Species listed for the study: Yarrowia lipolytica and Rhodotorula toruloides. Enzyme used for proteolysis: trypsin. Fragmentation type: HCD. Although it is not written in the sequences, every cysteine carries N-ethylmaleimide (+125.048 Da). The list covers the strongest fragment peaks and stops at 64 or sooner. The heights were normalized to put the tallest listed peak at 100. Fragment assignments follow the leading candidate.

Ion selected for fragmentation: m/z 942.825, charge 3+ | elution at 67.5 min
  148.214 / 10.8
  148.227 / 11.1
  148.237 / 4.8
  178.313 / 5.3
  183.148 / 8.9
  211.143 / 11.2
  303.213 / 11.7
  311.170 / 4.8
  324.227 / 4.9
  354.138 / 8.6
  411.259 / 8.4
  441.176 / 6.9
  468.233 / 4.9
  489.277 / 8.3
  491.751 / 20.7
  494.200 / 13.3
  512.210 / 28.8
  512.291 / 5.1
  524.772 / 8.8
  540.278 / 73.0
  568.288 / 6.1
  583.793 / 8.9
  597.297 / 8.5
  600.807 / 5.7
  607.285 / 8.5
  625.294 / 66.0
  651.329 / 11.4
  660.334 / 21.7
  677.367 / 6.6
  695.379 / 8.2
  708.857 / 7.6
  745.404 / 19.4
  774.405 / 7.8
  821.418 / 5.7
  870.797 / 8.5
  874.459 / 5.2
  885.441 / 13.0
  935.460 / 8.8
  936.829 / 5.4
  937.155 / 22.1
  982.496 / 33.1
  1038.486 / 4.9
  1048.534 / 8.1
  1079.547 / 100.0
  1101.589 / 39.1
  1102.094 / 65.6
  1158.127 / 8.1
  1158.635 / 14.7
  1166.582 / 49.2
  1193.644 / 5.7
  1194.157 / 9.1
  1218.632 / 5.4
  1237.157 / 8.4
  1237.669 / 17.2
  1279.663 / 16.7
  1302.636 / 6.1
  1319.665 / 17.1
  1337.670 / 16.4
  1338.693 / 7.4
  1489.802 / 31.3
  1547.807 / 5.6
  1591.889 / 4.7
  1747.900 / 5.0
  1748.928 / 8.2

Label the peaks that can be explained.
303.213 -> y2 +RK; 489.277 -> y4 +AD; 885.441 -> y8; 982.496 -> y9 +P; 491.751 -> y9++; 1079.547 -> y10 +P; 540.278 -> y10++; 1166.582 -> y11 +S; 583.793 -> y11++; 1279.663 -> y12 +I; 1489.802 -> y14 +PI; 745.404 -> y14++; 1101.589 -> y21++; 1158.127 -> y22++ +I; 1193.644 -> y23++ +A; 1237.157 -> y24++ +S; 870.797 -> y25+++ +H; 354.138 -> b3 +TDH; 441.176 -> b4 +S; 512.210 -> b5 +A; 625.294 -> b6 +I; 821.418 -> b8 +PV; 935.460 -> b9 +N; 468.233 -> b9++; 1048.534 -> b10 +L; 524.772 -> b10++; 568.288 -> b11++ +S; 1337.670 -> b13 +TT; 1547.807 -> b15 +PI; 774.405 -> b15++; 874.459 -> b17++ +IS; 494.200 -> b5-H2O; 607.285 -> b6-H2O; 1319.665 -> b13-H2O; 660.334 -> b13-H2O++; 708.857 -> b14-H2O++; 597.297 -> a6; 936.829 -> precursor-H2O+++; 937.155 -> precursor-NH3+++; 183.148 -> IP-CO internal; 211.143 -> IP internal; 311.170 -> PVN internal; 324.227 -> PII internal; 411.259 -> PIIS internal; 1102.094 -> y21++ isotope; 1158.635 -> y22++ isotope; 1237.669 -> y24++ isotope

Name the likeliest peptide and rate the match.
TDHSAIPVNLSTTPIISPPPSPDADRK
Confidence in the match: 99%